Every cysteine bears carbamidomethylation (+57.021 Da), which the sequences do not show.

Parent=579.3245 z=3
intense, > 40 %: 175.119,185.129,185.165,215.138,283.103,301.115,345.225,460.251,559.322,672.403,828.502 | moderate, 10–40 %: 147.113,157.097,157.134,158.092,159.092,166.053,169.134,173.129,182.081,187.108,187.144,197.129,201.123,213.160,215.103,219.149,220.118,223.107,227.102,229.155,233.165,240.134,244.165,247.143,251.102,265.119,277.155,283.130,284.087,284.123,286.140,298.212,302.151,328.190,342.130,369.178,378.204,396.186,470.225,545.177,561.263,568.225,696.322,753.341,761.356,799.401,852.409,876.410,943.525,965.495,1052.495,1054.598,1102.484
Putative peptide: VIKPDEPEGVLVDVAR
Confidence: confident
Mods: none
Calculated mass: 1734.9516 Da
Mass error: +0.0 ppm
Cleavages seen: 9 of 15
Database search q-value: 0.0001
From protein: Acetate/butyrate--CoA ligase AAE7, peroxisomal (MMYC01_209813, A0A175VS49)
Protein positions: 394-409
Protein's organism: Madurella mycetomatis
Neutral mass: 1734.952 Da
Stretches of unproven order: V1-I2, K3-E6, P7-E8, V14-A15
Peak assignments: y1-NH3 = 158.092 | y1 = 175.119 | a2 = 185.165 | b2 = 213.160 | int. PEG = 284.123 | int. EGV = 286.140 | y6-NH3 2+ = 328.190 | int. PDE = 342.130 | y3 = 345.225 | y4 = 460.251 | int. KPDE = 470.225 | y5 = 559.322 | int. PDEPE = 568.225 | y6 = 672.403 | y8 = 828.502 | b9 = 965.495 | y10 = 1054.598

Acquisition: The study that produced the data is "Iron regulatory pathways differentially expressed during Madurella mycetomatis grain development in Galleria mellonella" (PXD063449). Taxonomy: Madurella mycetomatis. Sample details: strain: MM55; material: mycelia; treatment: iron limitation; time: 7 days; medium: iron-deplete yeast nitrogen base with glucose and glutamine, pH 6.5; extract: SDS lysate, FASP tryptic digest. Peptides were generated by digestion with trypsin. Fragmentation: HCD; instrument: Q Exactive.